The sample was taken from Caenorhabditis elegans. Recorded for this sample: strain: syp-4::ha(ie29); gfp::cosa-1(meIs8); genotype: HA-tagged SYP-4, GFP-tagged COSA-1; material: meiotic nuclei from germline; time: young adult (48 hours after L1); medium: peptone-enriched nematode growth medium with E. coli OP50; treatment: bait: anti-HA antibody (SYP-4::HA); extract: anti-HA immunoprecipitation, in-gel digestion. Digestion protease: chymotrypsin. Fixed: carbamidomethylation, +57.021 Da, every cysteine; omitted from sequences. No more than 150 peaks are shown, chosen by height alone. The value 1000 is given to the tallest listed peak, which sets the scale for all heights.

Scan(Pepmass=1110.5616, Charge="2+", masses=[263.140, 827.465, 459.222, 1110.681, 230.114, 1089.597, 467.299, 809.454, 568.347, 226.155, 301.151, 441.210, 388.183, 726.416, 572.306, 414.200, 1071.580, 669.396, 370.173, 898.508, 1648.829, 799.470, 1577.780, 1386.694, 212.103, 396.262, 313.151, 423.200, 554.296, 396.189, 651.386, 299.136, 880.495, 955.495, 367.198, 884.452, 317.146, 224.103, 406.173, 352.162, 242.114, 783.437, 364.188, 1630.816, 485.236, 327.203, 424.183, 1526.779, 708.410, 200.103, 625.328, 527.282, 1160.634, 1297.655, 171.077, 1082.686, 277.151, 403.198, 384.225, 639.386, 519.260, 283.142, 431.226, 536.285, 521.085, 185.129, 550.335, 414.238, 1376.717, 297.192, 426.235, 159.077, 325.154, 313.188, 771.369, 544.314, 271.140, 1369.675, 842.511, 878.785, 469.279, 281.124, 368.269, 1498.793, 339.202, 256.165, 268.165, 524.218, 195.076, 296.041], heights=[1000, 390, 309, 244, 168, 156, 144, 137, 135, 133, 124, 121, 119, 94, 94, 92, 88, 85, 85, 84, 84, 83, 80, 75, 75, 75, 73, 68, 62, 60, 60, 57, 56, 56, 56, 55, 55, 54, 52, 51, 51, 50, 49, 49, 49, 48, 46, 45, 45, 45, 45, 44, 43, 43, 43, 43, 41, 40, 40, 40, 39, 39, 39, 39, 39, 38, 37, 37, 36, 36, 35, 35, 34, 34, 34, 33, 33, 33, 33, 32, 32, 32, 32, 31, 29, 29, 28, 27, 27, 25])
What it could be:
1. ASTQAIASNSEAPKGIATTGTPF: 99%
PTMs: none
Cleavages seen: 11 of 22
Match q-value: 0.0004
Protein match: Probable NADH dehydrogenase [ubiquinone] iron-sulfur protein 7, mitochondrial (nduf-7, Q94360)
Residues: 17-39
Precursor neutral mass: 2219.109 Da
Order taken from the database: A1-S2, T3-Q4, S8-N9, S10-E11, P13-I16, A17-G20, P22-F23
Peak identities: y_2 263.140; y_3 364.188; y_11 1089.597; y_12 1160.634; y_14 1376.717; y_16 1577.780; y_17 1648.829; b_2 159.077; b_4 388.183; b_5 459.222; b_6 572.306; b_16 1526.779; y_4-H2O 403.198; y_11-H2O 1071.580; y_17-H2O 1630.816; b_3-H2O 242.114; b_4-H2O 370.173; b_5-H2O 441.210; b_6-H2O 554.296; b_7-H2O 625.328; a_5 431.226; a_6 544.314; a_16 1498.793; int(AIA) 256.165; int(TQA-H2O) 283.142; int(APK) 297.192; int(STQ-H2O) 299.136; int(TQA) 301.151; int(QAI) 313.188; int(STQ) 317.146; int(QAIA) 384.225; int(PKGI) 396.262; int(TQAI) 414.238; int(EAPK) 426.235; int(PKGIA) 467.299; int(PKGIAT) 568.347